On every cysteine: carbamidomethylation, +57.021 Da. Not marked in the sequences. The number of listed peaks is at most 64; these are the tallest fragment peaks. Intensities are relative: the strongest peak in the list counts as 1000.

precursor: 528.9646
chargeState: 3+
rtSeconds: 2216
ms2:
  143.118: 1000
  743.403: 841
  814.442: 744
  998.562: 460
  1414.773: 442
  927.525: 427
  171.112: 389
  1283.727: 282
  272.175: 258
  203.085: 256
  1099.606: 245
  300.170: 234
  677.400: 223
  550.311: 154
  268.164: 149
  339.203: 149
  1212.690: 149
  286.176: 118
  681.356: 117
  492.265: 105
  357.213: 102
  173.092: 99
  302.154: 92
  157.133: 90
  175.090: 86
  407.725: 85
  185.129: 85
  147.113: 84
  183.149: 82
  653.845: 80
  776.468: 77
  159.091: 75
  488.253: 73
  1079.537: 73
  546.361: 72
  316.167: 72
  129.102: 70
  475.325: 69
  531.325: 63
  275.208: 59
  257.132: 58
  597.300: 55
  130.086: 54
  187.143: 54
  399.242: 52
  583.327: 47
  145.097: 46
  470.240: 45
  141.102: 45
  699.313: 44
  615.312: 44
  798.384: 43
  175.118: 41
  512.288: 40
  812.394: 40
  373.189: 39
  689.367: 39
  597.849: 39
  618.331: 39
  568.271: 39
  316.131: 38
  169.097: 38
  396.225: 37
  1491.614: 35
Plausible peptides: {"AVMALTALAPDRIDK": "99%"}
Mods: none
Chemical formula: C69H121N19O21S
Calculated monoisotopic mass: 1583.8705 Da
Cleavages seen: 10 of 14
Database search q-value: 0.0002
Neutral mass: 1583.872 Da
Residues the ladder does not order: A1-V2, P10-D11, R12-D14
Peak annotations: a2 (143.118), y6 (743.403), y7 (814.442), y9 (998.562), y13 (1414.773), y8 (927.525), b2 (171.112), y12 (1283.727), internal MA (203.085), y10 (1099.606), y10 2+ (550.311), internal ALT-H2O (268.164), y11 (1212.690), internal ALT (286.176), y3-H2O (357.213), internal TA (173.092), b3 (302.154), internal AL-CO (157.133), internal MA-CO (175.090), y7 2+ (407.725), internal AL (185.129), y1 (147.113), internal MAL (316.167), y1-H2O (129.102), y4 (531.325), internal PDRID (597.300), y1-NH3 (130.086), internal TA-CO (145.097), internal AP-CO (141.102), b4 (373.189), y11-H2O 2+ (597.849), internal AP (169.097)

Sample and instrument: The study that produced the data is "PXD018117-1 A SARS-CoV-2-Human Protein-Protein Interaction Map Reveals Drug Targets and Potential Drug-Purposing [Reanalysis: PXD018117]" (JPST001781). Proteolysis: trypsin. Acquisition instrument: Q Exactive Plus.